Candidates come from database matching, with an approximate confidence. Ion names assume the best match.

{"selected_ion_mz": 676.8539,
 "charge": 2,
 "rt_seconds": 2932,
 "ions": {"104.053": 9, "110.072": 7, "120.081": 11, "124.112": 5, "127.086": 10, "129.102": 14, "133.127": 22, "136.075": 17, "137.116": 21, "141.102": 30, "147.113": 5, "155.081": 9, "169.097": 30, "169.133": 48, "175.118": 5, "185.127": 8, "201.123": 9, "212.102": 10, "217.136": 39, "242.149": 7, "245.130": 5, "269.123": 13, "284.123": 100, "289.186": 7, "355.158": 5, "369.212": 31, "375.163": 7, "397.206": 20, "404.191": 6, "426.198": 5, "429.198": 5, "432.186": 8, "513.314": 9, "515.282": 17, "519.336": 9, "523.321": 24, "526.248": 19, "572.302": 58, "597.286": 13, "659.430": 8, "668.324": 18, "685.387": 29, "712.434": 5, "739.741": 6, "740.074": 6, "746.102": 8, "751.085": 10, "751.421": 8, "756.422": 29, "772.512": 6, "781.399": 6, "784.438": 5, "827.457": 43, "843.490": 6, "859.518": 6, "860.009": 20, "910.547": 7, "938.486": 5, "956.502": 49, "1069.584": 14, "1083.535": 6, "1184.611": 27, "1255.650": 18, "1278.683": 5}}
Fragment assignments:
ion	m/z
y1 +K	147.113
y3 +AA	289.186
y5 +PE	515.282
y6 +G	572.302
y7 +I	685.387
y8 +A	756.422
y9 +A	827.457
y10 +E	956.502
y11 +I	1069.584
y12 +D	1184.611
y13 +A	1255.650
b2 +PA	169.097
b3 +D	284.123
b4 +I	397.206
b5 +E	526.248
b6 +A	597.286
b7 +A	668.324
b8 +I	781.399
y1-H2O	129.102
y2-NH3	201.123
y10-H2O	938.486
a2	141.102
a4	369.212
internal-GP-CO	127.086
internal-GP	155.081
internal-AI	185.127
internal-AIG	242.149
internal-GPEA	355.158
internal-ADIE	429.198
Best match: PADIEAAIGPEAAK
Confidence: 99%
Alternatives: nothing close
Monoisotopic mass: 1351.6983 Da
Mass error: -3.8 ppm
Share of listed intensity explained: 62%
Protein match: RNA exonuclease 4 (REXO4, Q9GZR2)
Protein's organism: Homo sapiens
Observed mass: 1351.693 Da
Order not shown by the fragments: P10-E11

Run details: Origin (species): Homo sapiens. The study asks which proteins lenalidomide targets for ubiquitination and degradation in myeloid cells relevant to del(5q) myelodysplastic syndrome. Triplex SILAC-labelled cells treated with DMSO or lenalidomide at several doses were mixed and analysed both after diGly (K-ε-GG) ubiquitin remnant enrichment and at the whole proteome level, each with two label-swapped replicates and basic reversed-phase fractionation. Experimental condition: extract: whole proteome; method: triplex SILAC (light/medium/heavy), basic reversed-phase fractionation, Q Exactive; silac mix: light lenalidomide 1 uM, medium lenalidomide 10 uM, heavy DMSO; fraction: 16. For these spectra the fragmentation method was HCD.